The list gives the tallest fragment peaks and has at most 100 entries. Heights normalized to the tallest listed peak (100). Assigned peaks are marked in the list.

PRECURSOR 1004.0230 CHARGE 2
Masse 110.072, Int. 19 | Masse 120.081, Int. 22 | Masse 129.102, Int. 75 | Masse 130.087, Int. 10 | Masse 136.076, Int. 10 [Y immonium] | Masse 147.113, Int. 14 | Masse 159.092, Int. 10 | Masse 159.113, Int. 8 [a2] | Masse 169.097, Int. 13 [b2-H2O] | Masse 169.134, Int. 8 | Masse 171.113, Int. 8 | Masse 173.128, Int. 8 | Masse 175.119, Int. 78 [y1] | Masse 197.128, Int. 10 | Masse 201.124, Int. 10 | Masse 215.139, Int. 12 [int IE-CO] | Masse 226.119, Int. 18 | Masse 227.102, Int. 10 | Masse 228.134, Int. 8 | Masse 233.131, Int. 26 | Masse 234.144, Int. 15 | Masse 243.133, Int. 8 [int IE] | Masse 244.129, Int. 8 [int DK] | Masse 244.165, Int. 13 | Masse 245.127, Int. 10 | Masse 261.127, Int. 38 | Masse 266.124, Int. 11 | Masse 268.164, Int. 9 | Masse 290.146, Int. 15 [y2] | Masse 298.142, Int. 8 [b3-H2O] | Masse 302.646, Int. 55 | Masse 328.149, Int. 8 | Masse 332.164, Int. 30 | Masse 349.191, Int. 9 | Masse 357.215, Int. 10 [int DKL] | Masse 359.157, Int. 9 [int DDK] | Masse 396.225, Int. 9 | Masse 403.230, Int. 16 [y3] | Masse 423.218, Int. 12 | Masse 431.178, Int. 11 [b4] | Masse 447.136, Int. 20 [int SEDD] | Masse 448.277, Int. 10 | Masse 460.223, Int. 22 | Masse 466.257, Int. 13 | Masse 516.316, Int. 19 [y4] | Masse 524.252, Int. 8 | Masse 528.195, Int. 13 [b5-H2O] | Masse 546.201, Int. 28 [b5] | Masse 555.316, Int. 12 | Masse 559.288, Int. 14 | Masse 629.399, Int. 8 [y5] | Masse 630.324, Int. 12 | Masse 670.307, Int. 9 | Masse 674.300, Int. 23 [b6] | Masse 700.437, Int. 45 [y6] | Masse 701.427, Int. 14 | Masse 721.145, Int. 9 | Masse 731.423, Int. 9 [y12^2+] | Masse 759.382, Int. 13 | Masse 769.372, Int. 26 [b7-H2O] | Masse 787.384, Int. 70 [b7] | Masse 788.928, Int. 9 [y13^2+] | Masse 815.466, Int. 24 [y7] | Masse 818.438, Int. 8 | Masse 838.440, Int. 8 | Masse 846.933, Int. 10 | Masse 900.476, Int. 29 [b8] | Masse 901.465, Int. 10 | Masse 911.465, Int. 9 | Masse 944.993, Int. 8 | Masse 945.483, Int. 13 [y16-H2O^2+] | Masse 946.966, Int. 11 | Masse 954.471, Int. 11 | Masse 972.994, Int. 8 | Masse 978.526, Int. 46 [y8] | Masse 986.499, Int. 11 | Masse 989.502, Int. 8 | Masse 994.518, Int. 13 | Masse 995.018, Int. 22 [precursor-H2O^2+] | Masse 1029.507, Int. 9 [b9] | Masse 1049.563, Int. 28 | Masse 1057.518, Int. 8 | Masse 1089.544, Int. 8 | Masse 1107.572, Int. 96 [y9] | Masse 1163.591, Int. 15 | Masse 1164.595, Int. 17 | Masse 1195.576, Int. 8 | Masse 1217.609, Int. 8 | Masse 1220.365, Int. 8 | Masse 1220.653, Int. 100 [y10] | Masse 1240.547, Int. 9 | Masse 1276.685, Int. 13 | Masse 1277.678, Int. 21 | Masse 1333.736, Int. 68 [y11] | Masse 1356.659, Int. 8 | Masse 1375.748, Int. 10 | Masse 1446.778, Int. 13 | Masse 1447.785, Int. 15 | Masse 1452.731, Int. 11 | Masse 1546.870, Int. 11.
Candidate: VSEDDKLIEYDALLLDR [near certain, 99%]
PTMs: none
Chemical formula: C88H143N21O32
Calculated monoisotopic mass: 2006.0208 Da
Precursor error: +5.3 ppm
Matched intensity: 48%
Backbone bonds with an ion: 13 of 16
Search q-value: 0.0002
Residues whose order the peaks leave open: V1-D4

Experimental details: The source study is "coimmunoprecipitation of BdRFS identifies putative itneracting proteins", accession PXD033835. The sample was obtained from Brachypodium distachyon. Co-IP eluates run briefly on 12.5% SDS-PAGE, excised as single band, reduced, alkylated, in-gel trypsin digested; nanoLC on C18 PepMap 25 cm, 30 min gradient; Q Exactive HF-X top-15 DDA with HCD. The sample: material: leaf; health: healthy; extract: co-immunoprecipitation eluate, in-gel trypsin digest. Proteins were subjected to digestion with trypsin. For these spectra the fragmentation method was HCD.